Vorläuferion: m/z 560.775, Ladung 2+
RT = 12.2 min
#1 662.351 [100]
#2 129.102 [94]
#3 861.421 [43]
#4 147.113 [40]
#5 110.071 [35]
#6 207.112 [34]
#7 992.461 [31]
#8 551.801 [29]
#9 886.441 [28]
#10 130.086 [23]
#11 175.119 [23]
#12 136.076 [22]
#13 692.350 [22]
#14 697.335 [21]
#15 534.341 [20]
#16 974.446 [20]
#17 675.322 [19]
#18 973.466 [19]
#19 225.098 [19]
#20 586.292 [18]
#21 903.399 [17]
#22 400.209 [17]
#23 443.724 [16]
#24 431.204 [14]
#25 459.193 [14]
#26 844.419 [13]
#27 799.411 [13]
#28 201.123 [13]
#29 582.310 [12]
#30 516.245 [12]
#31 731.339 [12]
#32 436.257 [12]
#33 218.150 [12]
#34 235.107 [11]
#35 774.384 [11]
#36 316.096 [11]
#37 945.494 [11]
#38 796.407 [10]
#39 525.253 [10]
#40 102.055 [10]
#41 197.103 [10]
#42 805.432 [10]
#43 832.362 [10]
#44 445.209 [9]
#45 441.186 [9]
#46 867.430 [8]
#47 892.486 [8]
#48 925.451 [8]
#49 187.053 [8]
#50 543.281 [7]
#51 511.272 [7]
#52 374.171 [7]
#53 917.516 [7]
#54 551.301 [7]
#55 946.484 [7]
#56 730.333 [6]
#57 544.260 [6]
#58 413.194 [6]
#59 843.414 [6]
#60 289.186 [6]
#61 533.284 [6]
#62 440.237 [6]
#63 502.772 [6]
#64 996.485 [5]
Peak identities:
147.113: y(1)
218.150: y(2)
289.186: y(3)
436.257: y(4)
662.351: y(6)
799.411: y(7)
400.209: y(7)++
886.441: y(8)
443.724: y(8)++
525.253: y(9)++
235.107: b(2)
832.362: b(7)
903.399: b(8)
129.102: y(1)-H2O
130.086: y(1)-NH3
201.123: y(2)-NH3
441.186: b(4)-H2O
207.112: a(2)
197.103: int. SH-CO
225.098: int. SH
374.171: int. PEF
445.209: int. PEFA
516.245: int. PEFAA
102.055: immonium E
110.071: immonium H
136.076: immonium Y
Peptide call: AYSHPEFAAK (prob. 99%)
Theoretical neutral mass: 1119.5349 Da | Intensity explained: 54% | Cleavages seen: 8 of 9 | Source protein: Peptidase M60 domain-containing protein (Amuc_0908, B2UQK5) | Residues: 225-234 | Order not fixed by the main ion series: P5-E6

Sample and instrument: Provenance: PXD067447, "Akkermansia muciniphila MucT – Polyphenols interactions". The material is from Akkermansia muciniphila ATCC BAA-835. Recorded for this sample: strain: MucT (ATCC BAA-835); material: cells; medium: basal medium; treatment: vehicle control; time: 21 h. Digestion of the proteins employed trypsin. Instrument: Orbitrap Exploris 480 (fragmentation by HCD).